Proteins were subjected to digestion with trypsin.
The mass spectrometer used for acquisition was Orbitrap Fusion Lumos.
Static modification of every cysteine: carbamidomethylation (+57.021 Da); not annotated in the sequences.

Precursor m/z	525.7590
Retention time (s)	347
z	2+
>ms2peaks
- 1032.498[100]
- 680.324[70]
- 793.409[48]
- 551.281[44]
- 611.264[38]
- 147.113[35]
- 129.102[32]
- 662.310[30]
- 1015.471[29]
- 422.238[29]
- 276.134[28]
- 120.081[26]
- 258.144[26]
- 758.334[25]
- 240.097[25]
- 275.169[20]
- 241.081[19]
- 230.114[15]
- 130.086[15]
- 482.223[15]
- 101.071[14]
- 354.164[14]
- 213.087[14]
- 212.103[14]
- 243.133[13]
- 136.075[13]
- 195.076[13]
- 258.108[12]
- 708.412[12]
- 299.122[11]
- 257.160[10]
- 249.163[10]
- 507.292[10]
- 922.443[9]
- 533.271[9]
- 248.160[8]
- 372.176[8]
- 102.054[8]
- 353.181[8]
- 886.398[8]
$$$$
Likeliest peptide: QEIEEFQK
Conf.: 99%
Elemental formula: C46H71N11O17 | Calculated monoisotopic mass: 1049.5029 Da | Precursor neutral mass: 1049.503 Da | Residues the ladder does not order: none
Assigned peaks: 101.071 (a1), 102.054 (E immonium), 120.081 (F immonium), 129.102 (y1-H2O), 130.086 (y1-NH3), 147.113 (y1), 230.114 (a2), 240.097 (b2-H2O), 241.081 (b2-NH3), 243.133 (internal EI), 257.160 (y2-H2O), 258.108 (b2), 258.144 (y2-NH3), 275.169 (y2), 276.134 (internal FQ), 353.181 (b3-H2O), 354.164 (b3-NH3), 372.176 (internal EIE), 422.238 (y3), 482.223 (b4-H2O), 533.271 (y4-H2O), 551.281 (y4), 611.264 (b5-H2O), 662.310 (y5-H2O), 680.324 (y5), 758.334 (b6-H2O), 793.409 (y6), 886.398 (b7-H2O), 922.443 (y7)